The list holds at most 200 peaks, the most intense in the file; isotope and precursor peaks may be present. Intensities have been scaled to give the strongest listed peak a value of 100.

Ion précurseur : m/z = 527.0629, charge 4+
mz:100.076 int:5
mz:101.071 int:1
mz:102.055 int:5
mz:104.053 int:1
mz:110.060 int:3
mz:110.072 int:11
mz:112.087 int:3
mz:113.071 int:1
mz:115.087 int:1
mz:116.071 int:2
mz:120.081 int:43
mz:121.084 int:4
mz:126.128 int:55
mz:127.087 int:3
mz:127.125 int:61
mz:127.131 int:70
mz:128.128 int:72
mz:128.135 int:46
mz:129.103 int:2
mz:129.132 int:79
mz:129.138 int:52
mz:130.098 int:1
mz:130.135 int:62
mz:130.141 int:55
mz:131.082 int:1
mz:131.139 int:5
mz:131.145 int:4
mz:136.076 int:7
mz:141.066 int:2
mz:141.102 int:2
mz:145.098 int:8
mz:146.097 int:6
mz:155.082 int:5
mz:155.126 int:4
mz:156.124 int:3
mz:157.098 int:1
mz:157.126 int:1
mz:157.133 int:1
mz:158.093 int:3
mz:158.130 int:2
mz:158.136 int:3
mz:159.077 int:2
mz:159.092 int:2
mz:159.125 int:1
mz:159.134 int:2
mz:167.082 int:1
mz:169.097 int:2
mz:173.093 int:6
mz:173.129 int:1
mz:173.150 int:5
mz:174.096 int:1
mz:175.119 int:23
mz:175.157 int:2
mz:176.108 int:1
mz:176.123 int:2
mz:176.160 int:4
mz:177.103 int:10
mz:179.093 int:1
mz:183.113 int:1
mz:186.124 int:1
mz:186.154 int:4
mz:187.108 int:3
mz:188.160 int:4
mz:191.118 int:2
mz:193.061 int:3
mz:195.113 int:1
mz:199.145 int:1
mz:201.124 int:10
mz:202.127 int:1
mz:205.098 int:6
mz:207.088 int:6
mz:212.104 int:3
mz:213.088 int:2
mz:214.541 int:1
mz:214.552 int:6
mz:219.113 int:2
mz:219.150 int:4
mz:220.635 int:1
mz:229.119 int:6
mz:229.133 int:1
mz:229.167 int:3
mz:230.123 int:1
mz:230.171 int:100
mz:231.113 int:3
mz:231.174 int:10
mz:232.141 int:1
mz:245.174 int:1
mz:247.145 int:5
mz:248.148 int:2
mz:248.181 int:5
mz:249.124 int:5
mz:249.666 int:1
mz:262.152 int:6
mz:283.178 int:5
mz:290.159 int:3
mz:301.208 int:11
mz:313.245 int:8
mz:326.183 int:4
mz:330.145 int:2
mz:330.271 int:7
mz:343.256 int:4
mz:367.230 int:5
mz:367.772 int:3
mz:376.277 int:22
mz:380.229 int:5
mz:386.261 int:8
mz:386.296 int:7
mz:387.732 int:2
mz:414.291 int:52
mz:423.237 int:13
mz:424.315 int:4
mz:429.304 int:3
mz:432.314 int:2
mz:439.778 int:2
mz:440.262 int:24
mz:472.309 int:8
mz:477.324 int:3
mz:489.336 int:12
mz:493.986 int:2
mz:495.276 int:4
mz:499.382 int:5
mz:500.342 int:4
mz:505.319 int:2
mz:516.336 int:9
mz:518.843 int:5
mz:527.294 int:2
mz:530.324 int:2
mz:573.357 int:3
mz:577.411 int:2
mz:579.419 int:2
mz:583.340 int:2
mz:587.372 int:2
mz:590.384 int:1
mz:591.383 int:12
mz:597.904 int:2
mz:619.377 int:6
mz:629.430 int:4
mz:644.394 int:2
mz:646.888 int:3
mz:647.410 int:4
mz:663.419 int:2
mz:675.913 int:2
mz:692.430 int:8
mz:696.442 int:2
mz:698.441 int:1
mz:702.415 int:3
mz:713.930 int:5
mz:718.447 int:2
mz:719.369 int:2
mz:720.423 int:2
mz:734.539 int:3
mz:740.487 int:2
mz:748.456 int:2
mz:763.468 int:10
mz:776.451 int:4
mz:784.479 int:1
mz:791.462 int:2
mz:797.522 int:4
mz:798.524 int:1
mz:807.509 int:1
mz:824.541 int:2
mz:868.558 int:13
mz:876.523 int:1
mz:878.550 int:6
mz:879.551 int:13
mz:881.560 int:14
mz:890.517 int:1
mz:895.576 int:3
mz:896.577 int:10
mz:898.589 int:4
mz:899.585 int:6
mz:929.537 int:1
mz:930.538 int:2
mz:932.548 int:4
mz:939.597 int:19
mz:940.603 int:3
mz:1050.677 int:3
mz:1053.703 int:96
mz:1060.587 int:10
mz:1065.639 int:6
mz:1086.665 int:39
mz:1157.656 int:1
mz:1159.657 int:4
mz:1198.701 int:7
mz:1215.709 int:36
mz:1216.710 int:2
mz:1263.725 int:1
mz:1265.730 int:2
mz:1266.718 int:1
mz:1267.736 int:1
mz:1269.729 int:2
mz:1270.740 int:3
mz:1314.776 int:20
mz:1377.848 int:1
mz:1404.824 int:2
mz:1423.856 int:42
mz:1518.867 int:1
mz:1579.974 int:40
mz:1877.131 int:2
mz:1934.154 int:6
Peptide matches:
  ATGK(tmt)GFVEFAAK(tmt)PPAR	99%
PTMs: a TMT 6/10/11-plex tag on K4 and a TMT 6/10/11-plex tag on K12; Monoisotopic mass: 2104.2199 Da; Precursor mass error: +1.2 ppm; Share of listed intensity explained: 58%; Backbone bonds with an ion: 12 of 15
Fragment ions: 230.171 [tag ion], 129.132 [reporter], 128.128 [reporter], 127.131 [reporter], 130.135 [reporter], 127.125 [reporter], 126.128 [reporter], 130.141 [reporter], 129.138 [reporter], 128.135 [reporter], 120.081 [immonium F], 1086.665 [y8], 1215.709 [y9], 440.262 [y4], 175.119 [y1], 1314.776 [y10], 939.597 [y7], 868.558 [y6], 423.237 [y4-NH3], 231.174 [tag ion isotope], 763.468 [a6], 516.336 [internal TGK(tmt)], 472.309 [internal GK(tmt)G], 145.098 [a2], 173.093 [b2], 619.377 [internal GK(tmt)GF], 102.055 [immonium E], 155.082 [b2-H2O], 131.139 [reporter], 500.342 [internal AAK(tmt)], 647.410 [internal FAAK(tmt)], 131.145 [reporter], 121.084 [immonium F isotope], 797.522 [y5], 326.183 [y3-NH3], 212.104 [b3-H2O], 158.093 [y1-NH3], 573.357 [internal TGK(tmt)G], 702.415 [prec(3+)], 112.087 [immonium R-NH3], 940.603 [y7 isotope], 791.462 [b6], 644.394 [b5], 1216.710 [y9 isotope], 930.538 [b14(2+)], 587.372 [b4], 176.123 [y1 isotope], 1518.867 [y12], 798.524 [y5 isotope], 229.133 [y2-NH3], 220.635 [y4(2+)], 174.096 [b2 isotope]

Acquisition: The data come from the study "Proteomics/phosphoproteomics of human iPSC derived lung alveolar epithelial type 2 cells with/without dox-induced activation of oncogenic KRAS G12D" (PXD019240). Biological source: Homo sapiens. Tryptic digestion, TMT 10-plex labelling of eight samples, pooling, basic reversed-phase HPLC into 12 fractions; each fraction analysed directly for proteome and after phosphopeptide enrichment; HCD on Q Exactive HF-X; MaxQuant/Andromeda peak lists. Conditions of this sample: strain: iPSC line with NKX2-1 GFP and SFTPC tdTomato reporters; material: iPSC-derived alveolar epithelial type 2 cells; genotype: doxycycline-inducible KRAS G12D in AAVS1; extract: whole proteome; tmt mix: doxycycline vs vehicle. Protease: trypsin. The mass spectrometer used for acquisition was Q Exactive HF-X. Note that fragments of known charge are reported as if singly charged.